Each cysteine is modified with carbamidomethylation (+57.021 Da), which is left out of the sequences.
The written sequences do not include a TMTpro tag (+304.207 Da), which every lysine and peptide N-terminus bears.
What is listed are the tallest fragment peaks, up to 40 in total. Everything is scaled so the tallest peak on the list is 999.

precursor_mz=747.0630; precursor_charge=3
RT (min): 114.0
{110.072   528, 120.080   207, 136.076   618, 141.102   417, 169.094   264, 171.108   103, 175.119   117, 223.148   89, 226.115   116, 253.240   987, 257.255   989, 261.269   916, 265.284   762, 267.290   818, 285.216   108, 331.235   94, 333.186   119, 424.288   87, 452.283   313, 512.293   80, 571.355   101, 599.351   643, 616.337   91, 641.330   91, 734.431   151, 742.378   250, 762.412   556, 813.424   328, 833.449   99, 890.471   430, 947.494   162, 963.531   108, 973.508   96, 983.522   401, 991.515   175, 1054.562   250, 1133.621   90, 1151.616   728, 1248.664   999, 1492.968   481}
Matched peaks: 175.119 is y1 +R, 512.293 is y4 +THV, 641.330 is y5 +E, 742.378 is y6 +T, 813.424 is y7 +A, 983.522 is y9 +GL, 1054.562 is y10 +A, 1151.616 is y11 +P, 1248.664 is y12 +P, 452.283 is b1 +F, 599.351 is b2 +F, 762.412 is b3 +Y, 833.449 is b4 +A, 890.471 is b5 +G, 991.515 is b6 +T, 973.508 is b6-H2O, 424.288 is a1, 571.355 is a2, 110.072 is Imm-H, 120.080 is Imm-F, 136.076 is Imm-Y
Putative peptide: FFYAGTPPAGLATETHVR
Conf.: 0.99
Mods: only the fixed ones; Molecular formula: C98[13C]7H156N24[15N]2O28; Mass error: -3.8 ppm; Protein: Endonuclease domain containing 1 (Endod1, A0A061I7Y2); Observed mass: 2238.167 Da; Order taken from the database: G10-L11, T15-V17

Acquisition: The biological material was derived from Cricetulus griseus. Sample conditions: run type: fraction series; strain: CHO-K1 GS; material: cells; extract: tryptic peptides, high pH reversed-phase fraction; fraction: fraction 4. Protease: trypsin. Instrument = timsTOF Pro.